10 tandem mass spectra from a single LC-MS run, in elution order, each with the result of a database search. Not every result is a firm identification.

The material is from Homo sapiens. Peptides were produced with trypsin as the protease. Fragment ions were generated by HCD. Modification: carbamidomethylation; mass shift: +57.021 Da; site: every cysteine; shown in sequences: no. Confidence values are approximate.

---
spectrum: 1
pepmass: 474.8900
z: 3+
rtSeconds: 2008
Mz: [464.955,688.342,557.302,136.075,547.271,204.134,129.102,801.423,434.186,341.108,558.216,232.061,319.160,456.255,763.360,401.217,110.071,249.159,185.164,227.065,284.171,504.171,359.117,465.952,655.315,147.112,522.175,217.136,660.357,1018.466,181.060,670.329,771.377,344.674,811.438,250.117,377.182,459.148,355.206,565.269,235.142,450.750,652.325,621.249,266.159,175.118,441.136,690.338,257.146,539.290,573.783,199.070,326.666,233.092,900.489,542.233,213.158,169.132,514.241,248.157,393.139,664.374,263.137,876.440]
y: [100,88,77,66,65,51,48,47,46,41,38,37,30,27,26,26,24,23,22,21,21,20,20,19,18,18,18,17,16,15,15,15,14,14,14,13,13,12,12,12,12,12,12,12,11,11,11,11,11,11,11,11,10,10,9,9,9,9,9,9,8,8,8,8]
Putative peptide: EDNYVIMTTAHK as its M+1 isotope
Chance of being right: 0.90
Protein's organism: Homo sapiens
Labelled peaks: y1+ (147.112), y2+ (284.171), y3+ (355.206), y4+ (456.255), y5+ (557.302), y6+ (688.342), y6++ (344.674), y7+ (801.423), y7++ (401.217), y8+ (900.489), y8++ (450.750), b3+ (359.117), b4+ (522.175), b5+ (621.249), y1-H2O+ (129.102), y2-H2O+ (266.159), y5-H2O+ (539.290), y6-H2O+ (670.329), b2-H2O+ (227.065), b3-H2O+ (341.108), b4-H2O+ (504.171), internal VI-CO (185.164), internal VI (213.158), internal MT (233.092), internal YV-CO (235.142), internal YV (263.137), internal NYV (377.182), internal DNY (393.139), imm(H) (110.071), imm(Y) (136.075)

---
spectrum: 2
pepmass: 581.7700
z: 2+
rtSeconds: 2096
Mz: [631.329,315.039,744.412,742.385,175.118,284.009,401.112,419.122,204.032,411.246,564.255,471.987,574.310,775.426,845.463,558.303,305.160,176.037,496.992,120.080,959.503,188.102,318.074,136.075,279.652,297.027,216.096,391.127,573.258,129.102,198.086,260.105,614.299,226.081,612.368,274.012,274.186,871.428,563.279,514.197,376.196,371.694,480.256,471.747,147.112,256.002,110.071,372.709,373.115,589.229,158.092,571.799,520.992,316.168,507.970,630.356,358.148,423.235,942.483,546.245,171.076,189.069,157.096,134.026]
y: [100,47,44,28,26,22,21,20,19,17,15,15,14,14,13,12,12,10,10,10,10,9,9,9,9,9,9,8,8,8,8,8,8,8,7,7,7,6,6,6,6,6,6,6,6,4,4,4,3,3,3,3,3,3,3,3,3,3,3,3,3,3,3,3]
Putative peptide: [+43.0058]-CNTLGYHVR
Chance of being right: 0.90
Precursor error: -8.1 ppm
Protein's organism: Homo sapiens
Labelled peaks: y1+ (175.118), y2+ (274.186), y3+ (411.246), y4+ (574.310), y5+ (631.329), y5++ (316.168), y6+ (744.412), y6++ (372.709), y7+ (845.463), y7++ (423.235), y8+ (959.503), y8++ (480.256), y1-NH3+ (158.092), y5-NH3+ (614.299), y8-NH3+ (942.483), y8-NH3++ (471.747), precursor-NH3++ (573.258), internal NT-CO (188.102), internal NT-H2O (198.086), internal NT (216.096), internal GYH (358.148), imm(H) (110.071), imm(Y) (136.075)

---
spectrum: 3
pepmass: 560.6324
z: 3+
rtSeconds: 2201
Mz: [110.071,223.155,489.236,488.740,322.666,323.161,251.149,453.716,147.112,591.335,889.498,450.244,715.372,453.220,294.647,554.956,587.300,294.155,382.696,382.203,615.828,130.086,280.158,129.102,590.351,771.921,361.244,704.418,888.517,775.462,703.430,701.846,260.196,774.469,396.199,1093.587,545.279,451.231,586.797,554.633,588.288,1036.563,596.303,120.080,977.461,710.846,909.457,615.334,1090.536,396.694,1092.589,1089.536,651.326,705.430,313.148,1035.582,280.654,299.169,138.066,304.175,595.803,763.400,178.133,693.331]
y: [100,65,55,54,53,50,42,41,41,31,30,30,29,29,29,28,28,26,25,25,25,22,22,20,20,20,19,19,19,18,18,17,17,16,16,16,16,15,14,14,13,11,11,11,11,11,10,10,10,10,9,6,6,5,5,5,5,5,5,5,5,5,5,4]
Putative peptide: HIAQHGFN[+0.9840]AITQTIK
Chance of being right: 0.70
Other possibilities: HIAQHGFNAITQ[+0.9840]TIK - 0.15; HIAQ[+0.9840]HGFNAITQTIK - 0.10
Protein's organism: Homo sapiens
Labelled peaks (first sequence): y1+ (147.112), y2+ (260.196), y3+ (361.244), y5+ (590.351), y6+ (703.430), y7+ (774.469), y8+ (889.498), y9+ (1036.563), y10+ (1093.587), y11++ (615.828), y13++ (715.372), y14++ (771.921), b2+ (251.149), b4+ (450.244), b5+ (587.300), b5++ (294.155), b6++ (322.666), b7++ (396.199), b8++ (453.716), b9+ (977.461), b9++ (489.236), b10+ (1090.536), b11++ (596.303), b13++ (710.846), y1-H2O+ (129.102), y1-NH3+ (130.086), y14-NH3++ (763.400), b3-H2O+ (304.175), b12-H2O++ (651.326), b13-H2O++ (701.846), a2+ (223.155), precursor-H2O+++ (554.633), precursor-NH3+++ (554.956), imm(H) (110.071), imm(F) (120.080)

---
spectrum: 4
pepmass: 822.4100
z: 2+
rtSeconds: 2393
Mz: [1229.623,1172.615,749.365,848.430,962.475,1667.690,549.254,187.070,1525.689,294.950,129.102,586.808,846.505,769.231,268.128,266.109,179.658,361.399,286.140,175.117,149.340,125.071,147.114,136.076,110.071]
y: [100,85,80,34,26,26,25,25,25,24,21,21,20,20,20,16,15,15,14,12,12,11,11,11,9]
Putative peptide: EGVQ[+0.9840]GPLNVSLSEEGK
Chance of being right: 0.75
Other possibilities: EGVQGPLNVSLSEEGK as its M+1 isotope - 0.25
Protein's organism: Homo sapiens
Labelled peaks (first sequence): y1+ (147.114), y5+ (549.254), y7+ (749.365), y8+ (848.430), y9+ (962.475), y11+ (1172.615), y11++ (586.808), y12+ (1229.623), b2+ (187.070), b3+ (286.140), y1-H2O+ (129.102), b3-H2O+ (268.128)

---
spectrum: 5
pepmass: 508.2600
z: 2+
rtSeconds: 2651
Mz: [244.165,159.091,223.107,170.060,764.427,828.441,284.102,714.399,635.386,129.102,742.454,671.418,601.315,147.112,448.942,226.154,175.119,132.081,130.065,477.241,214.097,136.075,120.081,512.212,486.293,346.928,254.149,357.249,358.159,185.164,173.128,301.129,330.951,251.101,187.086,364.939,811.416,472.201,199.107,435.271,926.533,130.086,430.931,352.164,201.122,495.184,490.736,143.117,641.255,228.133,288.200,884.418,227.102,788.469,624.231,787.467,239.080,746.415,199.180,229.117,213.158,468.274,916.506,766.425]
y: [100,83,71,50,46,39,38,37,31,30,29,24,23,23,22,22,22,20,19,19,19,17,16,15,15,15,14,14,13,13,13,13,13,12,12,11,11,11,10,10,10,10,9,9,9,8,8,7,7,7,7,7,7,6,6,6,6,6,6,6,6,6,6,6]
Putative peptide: WNLDELPK as its M+1 isotope
Chance of being right: 0.90
Protein's organism: Homo sapiens
Labelled peaks: y1+ (147.112), y2+ (244.165), y3+ (357.249), y4+ (486.293), y5+ (601.315), y6+ (714.399), y7+ (828.441), b2+ (301.129), y1-H2O+ (129.102), y1-NH3+ (130.086), y2-H2O+ (226.154), y4-H2O+ (468.274), y7-NH3+ (811.416), b2-NH3+ (284.102), b4-NH3+ (512.212), b5-NH3+ (641.255), internal LDE (358.159), internal NLDE (472.201), imm(W) (159.091)

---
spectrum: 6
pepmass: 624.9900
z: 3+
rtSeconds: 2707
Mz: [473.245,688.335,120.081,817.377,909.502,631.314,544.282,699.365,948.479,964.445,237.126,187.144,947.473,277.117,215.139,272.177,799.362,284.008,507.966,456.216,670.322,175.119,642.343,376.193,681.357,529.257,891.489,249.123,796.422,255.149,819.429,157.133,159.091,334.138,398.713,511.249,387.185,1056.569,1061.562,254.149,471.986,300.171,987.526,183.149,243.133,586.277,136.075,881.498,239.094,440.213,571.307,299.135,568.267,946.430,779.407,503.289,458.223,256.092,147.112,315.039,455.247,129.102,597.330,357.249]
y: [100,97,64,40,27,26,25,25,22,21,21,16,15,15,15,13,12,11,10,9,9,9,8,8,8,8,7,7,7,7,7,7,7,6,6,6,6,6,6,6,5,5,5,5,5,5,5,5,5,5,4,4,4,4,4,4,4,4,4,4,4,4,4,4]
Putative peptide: ITGLDAAGPLFEGSAPSNR
Chance of being right: 0.90
Precursor error: +5.6 ppm
Protein's organism: Homo sapiens
Labelled peaks: y1+ (175.119), y3+ (376.193), y4+ (473.245), y4++ (237.126), y5+ (544.282), y6+ (631.314), y7+ (688.335), y8+ (817.377), y9+ (964.445), b2+ (215.139), b6+ (571.307), b7+ (642.343), b8+ (699.365), b9+ (796.422), b10+ (909.502), b11+ (1056.569), y4-NH3+ (456.216), y7-H2O+ (670.322), y8-H2O+ (799.362), y9-H2O+ (946.430), b3-H2O+ (254.149), b8-H2O+ (681.357), b10-H2O+ (891.489), a2+ (187.144), internal FE-CO (249.123), internal FE (277.117), internal PSN (299.135), internal FEG (334.138), internal TGLD (387.185), imm(F) (120.081)

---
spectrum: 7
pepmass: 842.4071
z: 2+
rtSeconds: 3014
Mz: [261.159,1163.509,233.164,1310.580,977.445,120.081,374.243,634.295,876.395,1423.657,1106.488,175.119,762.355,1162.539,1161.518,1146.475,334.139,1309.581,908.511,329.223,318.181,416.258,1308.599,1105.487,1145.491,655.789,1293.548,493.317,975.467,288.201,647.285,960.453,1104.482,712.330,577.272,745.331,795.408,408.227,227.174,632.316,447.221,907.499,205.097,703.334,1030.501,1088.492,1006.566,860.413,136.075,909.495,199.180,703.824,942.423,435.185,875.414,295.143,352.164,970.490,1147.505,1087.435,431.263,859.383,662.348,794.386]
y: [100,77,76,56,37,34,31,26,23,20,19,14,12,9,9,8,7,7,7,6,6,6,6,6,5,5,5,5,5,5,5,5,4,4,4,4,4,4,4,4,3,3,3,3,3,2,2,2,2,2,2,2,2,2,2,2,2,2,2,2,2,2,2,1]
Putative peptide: FLLFGETNQGCQ[+0.9840]IR
Chance of being right: 0.99
Precursor error: -5.3 ppm
Protein's organism: Homo sapiens
Labelled peaks: y1+ (175.119), y2+ (288.201), y4+ (577.272), y5+ (634.295), y6+ (762.355), y7+ (876.395), y8+ (977.445), y9+ (1106.488), y10+ (1163.509), y11+ (1310.580), y11++ (655.789), y12+ (1423.657), y12++ (712.330), b2+ (261.159), b3+ (374.243), y6-NH3+ (745.331), y10-H2O+ (1145.491), y10-NH3+ (1146.475), y11-NH3+ (1293.548), y11-NH3++ (647.285), y12-H2O++ (703.334), y12-NH3++ (703.824), a2+ (233.164), internal LL-CO (199.180), internal FG (205.097), internal LL (227.174), internal LFG (318.181), internal FGE (334.139), internal LLFG (431.263), internal FGET (435.185), internal LFGE (447.221), imm(F) (120.081)

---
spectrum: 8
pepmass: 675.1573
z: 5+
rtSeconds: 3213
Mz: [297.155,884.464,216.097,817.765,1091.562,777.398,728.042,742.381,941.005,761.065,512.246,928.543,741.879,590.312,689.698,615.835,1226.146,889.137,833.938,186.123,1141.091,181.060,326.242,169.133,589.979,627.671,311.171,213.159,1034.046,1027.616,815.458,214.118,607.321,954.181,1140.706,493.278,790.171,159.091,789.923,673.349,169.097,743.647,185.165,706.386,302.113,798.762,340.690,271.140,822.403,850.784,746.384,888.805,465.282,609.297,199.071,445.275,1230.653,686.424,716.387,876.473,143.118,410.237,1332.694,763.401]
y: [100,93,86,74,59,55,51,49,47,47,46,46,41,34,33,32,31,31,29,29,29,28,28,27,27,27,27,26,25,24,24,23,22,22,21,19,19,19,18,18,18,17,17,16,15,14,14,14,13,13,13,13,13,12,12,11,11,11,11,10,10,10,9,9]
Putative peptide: SQPAQPVNVGLVDWITLAHDHYTIAVRNTR
Chance of being right: 0.99
Precursor error: -1.0 ppm
Protein's organism: Homo sapiens
Labelled peaks: y10++ (615.835), y11++ (673.349), y12++ (741.879), y13++ (777.398), y14++ (833.938), y15++ (884.464), y15+++ (589.979), y16++ (941.005), y16+++ (627.671), y17++ (1034.046), y17+++ (689.698), y18++ (1091.562), y18+++ (728.042), y19++ (1141.091), y19+++ (761.065), y20+++ (798.762), y21++ (1226.146), y21+++ (817.765), y22+++ (850.784), y23++ (1332.694), y23+++ (888.805), y25+++ (954.181), b2+ (216.097), b5+ (512.246), b6+ (609.297), b8+ (822.403), y10-NH3++ (607.321), b2-NH3+ (199.071), internal PA (169.097), internal LV-CO (185.165), internal VN-CO (186.123), internal LV (213.159), internal VN (214.118), internal NVG (271.140), internal QPA (297.155), internal DW (302.113), internal PVN (311.171), internal PVNV (410.237), internal PAQPV (493.278), imm(W) (159.091), y15+++ isotope (590.312), y12++ isotope (742.381), y23+++ isotope (889.137)

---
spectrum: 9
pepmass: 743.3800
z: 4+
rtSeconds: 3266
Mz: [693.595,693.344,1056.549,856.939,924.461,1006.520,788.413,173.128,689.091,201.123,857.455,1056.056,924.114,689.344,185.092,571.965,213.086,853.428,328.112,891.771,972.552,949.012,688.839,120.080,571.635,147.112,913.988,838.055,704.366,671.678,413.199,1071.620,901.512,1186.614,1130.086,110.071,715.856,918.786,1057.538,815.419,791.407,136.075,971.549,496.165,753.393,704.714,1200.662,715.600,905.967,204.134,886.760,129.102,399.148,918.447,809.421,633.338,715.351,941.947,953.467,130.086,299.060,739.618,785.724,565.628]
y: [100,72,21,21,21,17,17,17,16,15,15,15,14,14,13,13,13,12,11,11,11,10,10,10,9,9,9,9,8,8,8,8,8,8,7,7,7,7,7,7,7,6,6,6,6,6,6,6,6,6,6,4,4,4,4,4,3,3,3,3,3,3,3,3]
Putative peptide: LSPDDANFVDAIHTFTREHMGLSVGIK
Chance of being right: 0.90
Precursor error: +6.8 ppm
Protein's organism: Homo sapiens
Labelled peaks: y1+ (147.112), y14++ (788.413), y15++ (856.939), y15+++ (571.635), y17++ (949.012), y18++ (1006.520), y19++ (1056.056), y19+++ (704.366), y20+++ (753.393), y21++ (1186.614), y21+++ (791.407), y23+++ (853.428), y24+++ (891.771), y25+++ (924.114), y25++++ (693.344), b2+ (201.123), b4+ (413.199), y1-H2O+ (129.102), y1-NH3+ (130.086), b17-H2O++ (941.947), a2+ (173.128), internal PDD (328.112), internal PDDA (399.148), imm(H) (110.071), imm(F) (120.080), y15+++ isotope (571.965), y25++++ isotope (693.595), y19++ isotope (1056.549)

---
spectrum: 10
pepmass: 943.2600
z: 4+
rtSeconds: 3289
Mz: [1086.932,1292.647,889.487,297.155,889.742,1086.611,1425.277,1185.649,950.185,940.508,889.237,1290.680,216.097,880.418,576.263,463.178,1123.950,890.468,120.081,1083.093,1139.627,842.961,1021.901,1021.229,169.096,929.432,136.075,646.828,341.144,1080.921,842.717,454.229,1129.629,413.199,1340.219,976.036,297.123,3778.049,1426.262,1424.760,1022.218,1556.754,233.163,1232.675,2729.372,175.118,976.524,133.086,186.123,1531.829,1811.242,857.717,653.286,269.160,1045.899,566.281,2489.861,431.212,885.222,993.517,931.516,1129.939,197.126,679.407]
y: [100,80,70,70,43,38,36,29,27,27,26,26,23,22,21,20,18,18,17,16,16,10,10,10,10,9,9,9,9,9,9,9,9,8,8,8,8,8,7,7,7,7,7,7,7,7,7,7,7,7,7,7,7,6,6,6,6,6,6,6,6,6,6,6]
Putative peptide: SQPAQPVN[+0.9840]VGLVDWITLAHDHYTIAVRNTRLVGK
Chance of being right: 0.50
Other possibilities: SQPAQPVNVGLVDWITLAHDHYTIAVRNTRLVGK as its M+1 isotope - 0.30; SQPAQ[+0.9840]PVNVGLVDWITLAHDHYTIAVRNTRLVGK - 0.10
Protein's organism: Homo sapiens
Labelled peaks (first sequence): y16++ (940.508), y17++ (976.036), y19++ (1083.093), y20++ (1139.627), y21++ (1232.675), y25++ (1424.760), y25+++ (950.185), y27++ (1531.829), y29+++ (1086.932), y30+++ (1129.629), y32+++ (1185.649), b2+ (216.097), y2-H2O+ (186.123), y16-H2O++ (931.516), internal QPA (297.155), imm(Y) (136.075)